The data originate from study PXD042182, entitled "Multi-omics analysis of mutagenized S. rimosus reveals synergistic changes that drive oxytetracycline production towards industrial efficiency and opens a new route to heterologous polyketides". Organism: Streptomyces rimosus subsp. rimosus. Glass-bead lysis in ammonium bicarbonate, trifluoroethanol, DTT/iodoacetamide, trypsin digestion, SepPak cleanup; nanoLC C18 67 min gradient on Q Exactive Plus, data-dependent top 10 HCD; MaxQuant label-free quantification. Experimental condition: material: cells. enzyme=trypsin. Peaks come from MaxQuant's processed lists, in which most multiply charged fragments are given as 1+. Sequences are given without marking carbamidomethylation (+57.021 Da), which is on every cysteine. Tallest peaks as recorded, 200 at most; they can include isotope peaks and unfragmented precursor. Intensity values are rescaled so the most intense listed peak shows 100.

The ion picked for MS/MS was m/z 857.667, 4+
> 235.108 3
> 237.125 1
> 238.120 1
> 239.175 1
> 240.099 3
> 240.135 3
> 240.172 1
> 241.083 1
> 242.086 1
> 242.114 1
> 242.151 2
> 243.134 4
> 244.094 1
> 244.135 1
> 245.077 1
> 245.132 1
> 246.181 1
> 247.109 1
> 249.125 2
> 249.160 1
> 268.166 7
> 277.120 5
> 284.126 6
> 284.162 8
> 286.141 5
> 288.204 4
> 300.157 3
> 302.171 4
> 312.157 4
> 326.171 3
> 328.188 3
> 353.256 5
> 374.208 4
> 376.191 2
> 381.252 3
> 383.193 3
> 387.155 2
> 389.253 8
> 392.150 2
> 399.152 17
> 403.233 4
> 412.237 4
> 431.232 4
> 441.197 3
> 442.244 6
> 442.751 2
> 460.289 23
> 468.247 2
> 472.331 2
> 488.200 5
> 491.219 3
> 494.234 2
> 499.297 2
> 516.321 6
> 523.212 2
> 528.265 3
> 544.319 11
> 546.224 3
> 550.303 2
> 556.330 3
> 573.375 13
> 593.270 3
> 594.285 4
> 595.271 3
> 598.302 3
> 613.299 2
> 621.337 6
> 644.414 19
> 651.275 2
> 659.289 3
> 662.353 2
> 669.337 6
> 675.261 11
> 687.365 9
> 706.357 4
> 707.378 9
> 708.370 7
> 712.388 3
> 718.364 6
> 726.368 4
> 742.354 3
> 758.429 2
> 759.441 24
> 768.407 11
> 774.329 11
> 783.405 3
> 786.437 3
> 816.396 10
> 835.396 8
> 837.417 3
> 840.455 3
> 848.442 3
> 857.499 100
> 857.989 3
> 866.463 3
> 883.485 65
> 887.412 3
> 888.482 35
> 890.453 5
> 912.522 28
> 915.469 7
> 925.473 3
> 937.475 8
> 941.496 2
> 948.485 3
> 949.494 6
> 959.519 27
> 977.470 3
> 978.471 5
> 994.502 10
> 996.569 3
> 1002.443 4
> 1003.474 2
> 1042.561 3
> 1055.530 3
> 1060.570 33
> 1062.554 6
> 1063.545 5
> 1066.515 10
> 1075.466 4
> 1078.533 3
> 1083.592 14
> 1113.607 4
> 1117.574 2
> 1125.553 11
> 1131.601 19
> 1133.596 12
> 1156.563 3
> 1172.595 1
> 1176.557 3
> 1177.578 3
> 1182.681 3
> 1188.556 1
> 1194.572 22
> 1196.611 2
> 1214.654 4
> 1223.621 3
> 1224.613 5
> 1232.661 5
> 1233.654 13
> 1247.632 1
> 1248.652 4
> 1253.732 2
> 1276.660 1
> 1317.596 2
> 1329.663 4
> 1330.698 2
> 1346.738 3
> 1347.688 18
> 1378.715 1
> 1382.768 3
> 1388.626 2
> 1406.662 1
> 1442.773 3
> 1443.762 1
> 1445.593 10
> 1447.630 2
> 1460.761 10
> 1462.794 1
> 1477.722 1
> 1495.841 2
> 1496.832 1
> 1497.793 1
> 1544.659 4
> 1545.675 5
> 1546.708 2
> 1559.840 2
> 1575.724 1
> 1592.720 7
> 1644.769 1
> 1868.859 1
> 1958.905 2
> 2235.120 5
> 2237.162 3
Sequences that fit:
  IGPLYYTEEQPDADFEVLDTATAEDAIATLR [0.99]
Formula: C152H231N35O55
Calculated mass: 3426.6355 Da
Backbone bonds with an ion: 23 of 30
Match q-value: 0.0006
From protein: DinB superfamily protein (SRIMR7_34780, A0ABY3ZBS5)
Protein positions: 61-91
Neutral mass: 3426.639 Da
Fragment ions: a(3) 240.172 | int ED 245.077 | int FE-CO 249.125 | b(3) 268.166 | int FE 277.120 | int PDA 284.126 | y(2) 288.204 | int DAI 300.157 | int VLD 328.188 | a(4) 353.256 | int PLY 374.208 | int FEV 376.191 | b(4) 381.252 | int EEQ 387.155 | y(3) 389.253 | int DFE 392.150 | int PDAD 399.152 | int GPLY 431.232 | y(4) 460.289 | int TEEQ 488.200 | int DFEV 491.219 | a(5) 516.321 | b(5) 544.319 | int PDADF 546.224 | y(5) 573.375 | y(6) 644.414 | int PDADFE 675.261 | b(6) 707.378 | y(7) 759.441 | y(8) 888.482 | b(8) 937.475 | y(9) 959.519 | y(10)-H2O 1042.561 | y(10) 1060.570 | b(9) 1066.515 | y(11)-H2O 1113.607 | y(11) 1131.601 | b(10)-H2O 1176.557 | b(10) 1194.572 | y(12)-H2O 1214.654 | y(12) 1232.661 | y(13)-H2O 1329.663 | y(13) 1347.688 | b(12) 1406.662 | y(14)-H2O 1442.773 | y(14) 1460.761 | y(15) 1559.840 | b(14) 1592.720